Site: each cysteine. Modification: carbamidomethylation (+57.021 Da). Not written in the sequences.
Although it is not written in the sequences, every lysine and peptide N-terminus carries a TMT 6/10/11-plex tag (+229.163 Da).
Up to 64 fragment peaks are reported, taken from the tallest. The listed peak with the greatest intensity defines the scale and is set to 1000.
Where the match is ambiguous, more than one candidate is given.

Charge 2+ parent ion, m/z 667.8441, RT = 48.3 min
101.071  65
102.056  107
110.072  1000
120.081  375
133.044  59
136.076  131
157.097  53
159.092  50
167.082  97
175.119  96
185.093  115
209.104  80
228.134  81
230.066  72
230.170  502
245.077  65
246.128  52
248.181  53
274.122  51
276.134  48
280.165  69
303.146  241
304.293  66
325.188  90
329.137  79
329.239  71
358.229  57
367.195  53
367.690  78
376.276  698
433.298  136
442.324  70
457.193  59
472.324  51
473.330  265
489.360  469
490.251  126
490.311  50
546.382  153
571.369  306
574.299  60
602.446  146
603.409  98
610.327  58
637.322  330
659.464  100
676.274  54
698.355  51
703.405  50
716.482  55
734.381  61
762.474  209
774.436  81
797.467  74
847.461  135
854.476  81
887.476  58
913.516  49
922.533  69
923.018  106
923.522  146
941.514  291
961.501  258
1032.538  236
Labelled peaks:
| m/z | ion |
|---|---|
| 303.146 | y2 +HF |
| 698.355 | y6 |
| 490.251 | b2 +ME |
| 637.322 | b3 +F |
| 734.381 | b4 +P |
| 847.461 | b5 +L |
| 961.501 | b6 +N |
| 1032.538 | b7 +A |
| 325.188 | int(PLN) |
| 102.056 | imm. E |
| 110.072 | imm. H |
| 120.081 | imm. F |
| 230.170 | cleaved tag |
ID: MEFPLNAHF
P(correct): 98%
Mods: only the fixed ones; Theoretical neutral mass: 1333.6692 Da; Matched intensity: 38%; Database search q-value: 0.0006; Neutral mass: 1333.674 Da; Termini: one end was not made by the enzyme

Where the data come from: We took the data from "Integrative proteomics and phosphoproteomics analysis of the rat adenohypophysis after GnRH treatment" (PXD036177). The specimen is from Rattus norvegicus. Digest: trypsin. MS2 spectra: HCD, acquired on Q Exactive HF.